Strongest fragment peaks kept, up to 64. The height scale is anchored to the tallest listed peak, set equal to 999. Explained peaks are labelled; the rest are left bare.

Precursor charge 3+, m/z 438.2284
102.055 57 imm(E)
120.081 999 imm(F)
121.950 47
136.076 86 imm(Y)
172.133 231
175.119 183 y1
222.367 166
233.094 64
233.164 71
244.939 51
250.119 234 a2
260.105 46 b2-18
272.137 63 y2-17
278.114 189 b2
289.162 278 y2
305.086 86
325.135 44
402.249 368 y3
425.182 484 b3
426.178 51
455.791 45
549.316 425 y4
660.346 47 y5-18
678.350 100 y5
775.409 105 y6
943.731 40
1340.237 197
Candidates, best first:
1. NYFLPEFLNR	high, 99%
Mods: none; Chemical formula: C63H89N15O16; Calculated mass: 1311.6612 Da; Explained intensity: 77%; Cleavages seen: 8 of 9; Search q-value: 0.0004; From protein: Clp R domain-containing protein (SMACR_08097, A0A8S8ZQW4); Position in protein: 779-788; Taxon: Sordaria macrospora; Observed mass: 1311.663 Da

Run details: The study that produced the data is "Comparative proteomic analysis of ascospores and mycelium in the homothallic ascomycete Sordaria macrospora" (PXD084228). Derived from Sordaria macrospora. Sample details: genotype: wild type; medium: SWG medium. Cleaved with trypsin. Setup: Q Exactive HF, HCD.